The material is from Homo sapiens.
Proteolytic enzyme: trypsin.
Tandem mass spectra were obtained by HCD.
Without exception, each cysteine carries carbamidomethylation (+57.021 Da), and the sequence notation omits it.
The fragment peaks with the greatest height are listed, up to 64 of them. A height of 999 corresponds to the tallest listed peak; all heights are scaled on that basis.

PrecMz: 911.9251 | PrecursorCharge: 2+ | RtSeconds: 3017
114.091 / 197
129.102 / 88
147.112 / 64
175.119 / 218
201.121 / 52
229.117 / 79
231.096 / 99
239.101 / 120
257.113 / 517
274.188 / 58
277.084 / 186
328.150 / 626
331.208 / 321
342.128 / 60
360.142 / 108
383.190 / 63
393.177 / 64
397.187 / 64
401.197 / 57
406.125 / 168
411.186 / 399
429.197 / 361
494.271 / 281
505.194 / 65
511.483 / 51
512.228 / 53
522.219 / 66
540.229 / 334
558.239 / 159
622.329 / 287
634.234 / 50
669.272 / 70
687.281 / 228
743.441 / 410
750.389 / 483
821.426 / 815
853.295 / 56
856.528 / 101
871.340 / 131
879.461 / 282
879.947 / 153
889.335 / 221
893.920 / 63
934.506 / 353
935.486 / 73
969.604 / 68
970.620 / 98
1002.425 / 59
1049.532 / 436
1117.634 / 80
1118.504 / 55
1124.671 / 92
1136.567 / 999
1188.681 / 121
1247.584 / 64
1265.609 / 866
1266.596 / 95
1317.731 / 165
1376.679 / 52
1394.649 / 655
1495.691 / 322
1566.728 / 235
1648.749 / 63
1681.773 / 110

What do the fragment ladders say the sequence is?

The 2+ precursor at m/z 911.9251 corresponds to a neutral mass of 1821.836 Da.

y-ion ladder, read starting at the C-terminus, from H2O plus a proton (19.018):
y1 175.119: +156.101 = R
y2 274.188: +99.069 = V
y3 331.208: +57.020 = G
y4 494.271: +163.063 = Y
y5 622.329: +128.058 = Q
y6 750.389: +128.060 = Q
y7 821.426: +71.037 = A
y8 934.506: +113.080 = L/I
y9 1049.532: +115.026 = D
y10 1136.567: +87.035 = S
y11 1265.609: +129.042 = E
y12 1394.649: +129.040 = E
y13 1495.691: +101.042 = T
y14 1566.728: +71.037 = A
y15 1681.773: +115.045 = D
From the last y ion to the whole peptide (MH+): 141.07 = V with the terminal +42.01

b ladder (N-terminus first), start = proton (1.007):
b2 257.113: +256.106 = possibly Q + Q
b3 328.150: +71.037 = A
b4 429.197: +101.047 = T
b5 558.239: +129.042 = E
b6 687.281: +129.042 = E
b8 889.335: +202.054 = possibly D + S (order not shown)
b9 1002.425: +113.090 = L/I

The matching sequence is (+42.01)-VDATEESDLAQQYGVR, which has a calculated mass of 1821.838 Da. These steps cannot tell L from I.

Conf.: near certain, 99%
Peak assignments: 1136.567 y10, 1265.609 y11, 821.426 y7, 1394.649 y12, 328.150 b3, 257.113 b2, 750.389 y6, 1049.532 y9, 411.186 b4-H2O, 429.197 b4, 934.506 y8, 540.229 b5-H2O, 1495.691 y13, 331.208 y3, 622.329 y5, 494.271 y4, 1566.728 y14, 687.281 b6, 889.335 b8, 175.119 y1, 114.091 a1, 558.239 b5, 239.101 b2-H2O, 1681.773 y15, 360.142 internal-TEE, 231.096 internal-TE, 229.117 a2, 669.272 b6-H2O, 342.128 internal-TEE-H2O, 1002.425 b9, 274.188 y2